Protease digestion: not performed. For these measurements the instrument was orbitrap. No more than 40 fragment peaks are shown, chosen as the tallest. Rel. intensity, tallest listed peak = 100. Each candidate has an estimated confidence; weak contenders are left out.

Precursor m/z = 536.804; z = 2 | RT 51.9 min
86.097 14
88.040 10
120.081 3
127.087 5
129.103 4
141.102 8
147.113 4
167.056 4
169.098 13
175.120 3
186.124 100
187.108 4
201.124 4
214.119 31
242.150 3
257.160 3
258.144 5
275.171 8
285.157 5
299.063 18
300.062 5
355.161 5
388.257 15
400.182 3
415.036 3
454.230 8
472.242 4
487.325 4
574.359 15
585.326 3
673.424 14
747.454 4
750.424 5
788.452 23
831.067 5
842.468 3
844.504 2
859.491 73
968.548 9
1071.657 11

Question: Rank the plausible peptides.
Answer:
1. NVADVSVLQK [99%]

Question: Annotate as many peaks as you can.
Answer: imm(L/I) at 86.097, imm(D) at 88.040, y1-H2O+ at 129.103, y1+ at 147.113, int. VS-H2O at 169.098, a2+ at 186.124, int. VS at 187.108, b2+ at 214.119, int. LQ at 242.150, a3+ at 257.160, y2-NH3+ at 258.144, y2+ at 275.171, b3+ at 285.157, y3+ at 388.257, b4+ at 400.182, y4+ at 487.325, y5+ at 574.359, y6+ at 673.424, y7+ at 788.452, y8-NH3+ at 842.468, y8+ at 859.491

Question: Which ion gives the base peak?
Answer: The ion a2+ accounts for m/z 186.124: the first 2 residues (NV), charge 1+, minus CO.

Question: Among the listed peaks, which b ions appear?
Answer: b2, b3 and b4.

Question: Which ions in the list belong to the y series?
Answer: y1, y2, y3, y4, y5, y6, y7 and y8.